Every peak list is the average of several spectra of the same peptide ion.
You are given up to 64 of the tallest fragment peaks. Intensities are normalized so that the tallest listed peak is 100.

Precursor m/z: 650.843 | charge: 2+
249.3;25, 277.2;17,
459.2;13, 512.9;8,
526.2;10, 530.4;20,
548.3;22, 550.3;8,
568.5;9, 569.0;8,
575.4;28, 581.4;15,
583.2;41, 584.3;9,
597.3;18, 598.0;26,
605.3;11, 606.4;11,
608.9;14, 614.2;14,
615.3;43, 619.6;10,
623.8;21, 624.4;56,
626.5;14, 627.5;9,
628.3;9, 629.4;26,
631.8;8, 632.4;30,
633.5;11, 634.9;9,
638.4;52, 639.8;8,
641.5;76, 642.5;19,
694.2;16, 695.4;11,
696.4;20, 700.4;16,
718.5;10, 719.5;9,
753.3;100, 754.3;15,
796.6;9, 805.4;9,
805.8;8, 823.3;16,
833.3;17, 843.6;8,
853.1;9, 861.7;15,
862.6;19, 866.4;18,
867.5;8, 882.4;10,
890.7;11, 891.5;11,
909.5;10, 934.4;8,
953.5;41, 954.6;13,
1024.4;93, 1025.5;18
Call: YLASLGLGDYTK
Est. probability: 99%
Modifications: none; Calculated mass: 1299.6711 Da; Explained intensity: 43%; Protein match: FAS1 domain-containing protein fsc1 (fsc1, O94439); Position in protein: 436-447; Order not fixed by the main ion series: Y1-L2, D9-K12
Fragment assignments:
249.3;25 [?], 277.2;17 [b2+],
459.2;13 [?], 512.9;8 [y10++],
526.2;10 [y4+], 530.4;20 [?],
548.3;22 [b5+], 550.3;8 [?],
568.5;9 [?], 569.0;8 [?],
575.4;28 [?], 581.4;15 [?],
583.2;41 [y5+], 584.3;9 [y5+ iso1],
597.3;18 [?], 598.0;26 [?],
605.3;11 [b6+], 606.4;11 [?],
608.9;14 [?], 614.2;14 [?],
615.3;43 [?], 619.6;10 [?],
623.8;21 [?], 624.4;56 [?],
626.5;14 [?], 627.5;9 [?],
628.3;9 [?], 629.4;26 [?],
631.8;8 [?], 632.4;30 [?],
633.5;11 [?], 634.9;9 [?],
638.4;52 [?], 639.8;8 [?],
641.5;76 [prec-H2O++], 642.5;19 [?],
694.2;16 [?], 695.4;11 [?],
696.4;20 [y6+], 700.4;16 [b7-H2O+],
718.5;10 [b7+], 719.5;9 [?],
753.3;100 [y7+], 754.3;15 [y7+ iso1],
796.6;9 [?], 805.4;9 [?],
805.8;8 [?], 823.3;16 [?],
833.3;17 [?], 843.6;8 [?],
853.1;9 [?], 861.7;15 [?],
862.6;19 [?], 866.4;18 [y8+],
867.5;8 [y8+ iso1], 882.4;10 [?],
890.7;11 [?], 891.5;11 [?],
909.5;10 [?], 934.4;8 [?],
953.5;41 [y9+], 954.6;13 [y9+ iso1],
1024.4;93 [y10+], 1025.5;18 [y10+ iso1]

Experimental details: The sample under study is from Schizosaccharomyces pombe. Precursors were fragmented using CID. MS2 resolution: low (0.5 m/z tolerance).